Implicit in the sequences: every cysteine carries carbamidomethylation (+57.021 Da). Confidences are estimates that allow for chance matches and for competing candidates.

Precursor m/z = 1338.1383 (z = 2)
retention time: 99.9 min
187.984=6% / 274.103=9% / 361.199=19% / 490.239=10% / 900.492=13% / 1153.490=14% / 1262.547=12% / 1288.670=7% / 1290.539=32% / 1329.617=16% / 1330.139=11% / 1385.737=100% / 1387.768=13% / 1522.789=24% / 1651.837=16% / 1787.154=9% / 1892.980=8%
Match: unknown
Measured neutral mass: 2674.262 Da

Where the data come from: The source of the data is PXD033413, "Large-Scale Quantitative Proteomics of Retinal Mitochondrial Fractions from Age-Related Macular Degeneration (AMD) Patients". The analysed material came from Homo sapiens. Label-free quantitative proteomics of organelle (mitochondria)-enriched fractions of retinal pigment epithelium from human donor eyes, comparing donors without AMD (Minnesota Grading System stage 1) with donors with early AMD (stage 2). The aim is to find dysregulation of the RPE mitochondrial proteome during the transition from healthy aging to early AMD. Conditions of this sample: material: retinal pigment epithelium, organelle-enriched fraction; clinical group: no AMD (Minnesota Grading System stage 1). The protein sample was treated with trypsin for digestion. Instrument | Orbitrap Fusion Lumos.